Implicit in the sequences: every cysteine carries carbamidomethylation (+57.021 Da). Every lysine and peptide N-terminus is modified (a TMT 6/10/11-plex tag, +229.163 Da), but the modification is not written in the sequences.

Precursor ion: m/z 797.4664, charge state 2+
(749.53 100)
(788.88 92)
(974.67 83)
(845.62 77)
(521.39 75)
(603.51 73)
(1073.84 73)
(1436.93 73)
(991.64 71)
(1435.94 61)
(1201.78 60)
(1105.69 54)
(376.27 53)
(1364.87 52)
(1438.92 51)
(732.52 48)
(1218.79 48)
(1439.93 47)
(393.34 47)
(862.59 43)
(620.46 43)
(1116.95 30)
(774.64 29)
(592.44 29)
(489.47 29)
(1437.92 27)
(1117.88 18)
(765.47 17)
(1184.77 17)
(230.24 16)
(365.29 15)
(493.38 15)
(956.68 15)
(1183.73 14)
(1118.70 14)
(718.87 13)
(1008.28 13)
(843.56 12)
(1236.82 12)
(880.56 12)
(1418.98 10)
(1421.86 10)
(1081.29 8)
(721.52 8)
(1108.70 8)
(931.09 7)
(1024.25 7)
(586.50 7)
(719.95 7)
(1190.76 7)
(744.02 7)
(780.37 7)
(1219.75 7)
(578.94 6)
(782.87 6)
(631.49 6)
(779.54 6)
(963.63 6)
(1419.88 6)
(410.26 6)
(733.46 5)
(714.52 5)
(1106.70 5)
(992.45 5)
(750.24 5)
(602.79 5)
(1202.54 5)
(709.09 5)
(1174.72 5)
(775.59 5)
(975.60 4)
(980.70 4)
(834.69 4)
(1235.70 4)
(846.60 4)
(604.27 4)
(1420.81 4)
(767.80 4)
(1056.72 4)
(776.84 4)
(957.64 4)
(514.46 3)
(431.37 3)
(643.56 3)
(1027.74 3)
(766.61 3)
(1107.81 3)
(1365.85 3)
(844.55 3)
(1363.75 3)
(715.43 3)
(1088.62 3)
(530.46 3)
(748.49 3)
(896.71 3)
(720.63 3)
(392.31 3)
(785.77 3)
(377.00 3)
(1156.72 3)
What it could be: {"YQVELENLK": "99%"}
Formula: C67[13C]8H122N14[15N]2O21
Precursor error: +0.2 ppm
Backbone bonds with an ion: 8 of 8
Species: Homo sapiens
Observed mass: 1592.918 Da
Residues whose order the peaks leave open: none
Peak labels: 376.27 y1 +K | 489.47 y2 +L | 603.51 y3 +N | 732.52 y4 +E | 845.62 y5 +L | 974.67 y6 +E | 1073.84 y7 +V | 1201.78 y8 +Q | 393.34 b1 +Y | 521.39 b2 +Q | 620.46 b3 +V | 749.53 b4 +E | 862.59 b5 +L | 991.64 b6 +E | 1105.69 b7 +N | 1218.79 b8 +L | 586.50 y3-NH3 | 714.52 y4-H2O | 956.68 y6-H2O | 1056.72 y7-NH3 | 1183.73 y8-H2O | 1184.77 y8-NH3 | 1088.62 b7-NH3 | 365.29 a1 | 493.38 a2 | 592.44 a3 | 721.52 a4 | 963.63 a6 | 1190.76 a8 | 788.88 parent-H2O²⁺ | 733.46 y4 iso1 | 846.60 y5 iso1 | 975.60 y6 iso1 | 992.45 b6 iso1 | 1106.70 b7 iso1 | 1219.75 b8 iso1

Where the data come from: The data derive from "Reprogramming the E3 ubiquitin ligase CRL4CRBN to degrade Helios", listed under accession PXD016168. The sample was obtained from Homo sapiens. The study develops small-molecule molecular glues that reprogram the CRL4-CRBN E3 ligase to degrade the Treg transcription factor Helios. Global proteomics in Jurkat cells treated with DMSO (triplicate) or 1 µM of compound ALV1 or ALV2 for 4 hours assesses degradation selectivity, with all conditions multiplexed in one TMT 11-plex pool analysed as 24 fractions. The sample: run type: fraction series; strain: Jurkat; material: cells; health: T-cell acute lymphoblastic leukemia cell line; time: 4 hours; tmt channels: vehicle (DMSO) x3, ALV1 1 µM, ALV2 1 µM; fraction: 20. Protease: trypsin. Instrument = Orbitrap Fusion Lumos; fragmentation = CID. Fragments were measured at unit resolution, so match them within 0.5 m/z.